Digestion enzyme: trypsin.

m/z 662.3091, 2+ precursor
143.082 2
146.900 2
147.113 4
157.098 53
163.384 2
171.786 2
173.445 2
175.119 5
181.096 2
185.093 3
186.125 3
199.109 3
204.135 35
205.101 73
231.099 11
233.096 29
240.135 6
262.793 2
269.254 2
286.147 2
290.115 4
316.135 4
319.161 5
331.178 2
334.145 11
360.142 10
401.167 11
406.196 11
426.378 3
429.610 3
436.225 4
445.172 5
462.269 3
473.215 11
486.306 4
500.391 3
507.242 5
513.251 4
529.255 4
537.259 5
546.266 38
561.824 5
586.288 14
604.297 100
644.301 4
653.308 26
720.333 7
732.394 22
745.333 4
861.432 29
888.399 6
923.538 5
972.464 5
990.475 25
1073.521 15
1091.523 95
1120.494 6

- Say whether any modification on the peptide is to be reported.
  No modification to report.

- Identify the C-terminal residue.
  Lysine, written K.

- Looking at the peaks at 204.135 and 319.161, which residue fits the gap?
  The residue mass of aspartate (D) is 115.027, which matches the gap of 115.026.

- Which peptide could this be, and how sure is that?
  - TMTEEKPTSDGK, 99%

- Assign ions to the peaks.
  y(1) 147.113
internal PT-H2O 181.096
y(2)-H2O 186.125
internal PT 199.109
y(2) 204.135
a(2) 205.101
internal TE 231.099
b(2) 233.096
b(3)-H2O 316.135
y(3) 319.161
b(3) 334.145
internal TEE 360.142
internal PTSD 401.167
y(4) 406.196
b(4)-H2O 445.172
y(5) 507.242
y(10)-H2O^2+ 537.259
y(10)^2+ 546.266
y(6)-H2O 586.288
y(6) 604.297
precursor-H2O^2+ 653.308
b(6) 720.333
y(7) 732.394
y(8) 861.432
y(9)-H2O 972.464
y(9) 990.475
y(10)-H2O 1073.521
y(10) 1091.523
b(10) 1120.494

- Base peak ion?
  The annotation at m/z 604.297 is y(6), which stands for the last 6 residues (PTSDGK), charge 1+.

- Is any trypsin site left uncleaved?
  None were missed.

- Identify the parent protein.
  Vesicle-associated protein 4-2 (PVA42, Q8VYN2), residues 2 to 13 (other genes whose proteins hold it: 2).

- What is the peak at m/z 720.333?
  The peak at m/z 720.333 is assigned to b(6), which represents the first 6 residues (TMTEEK), charge 1+.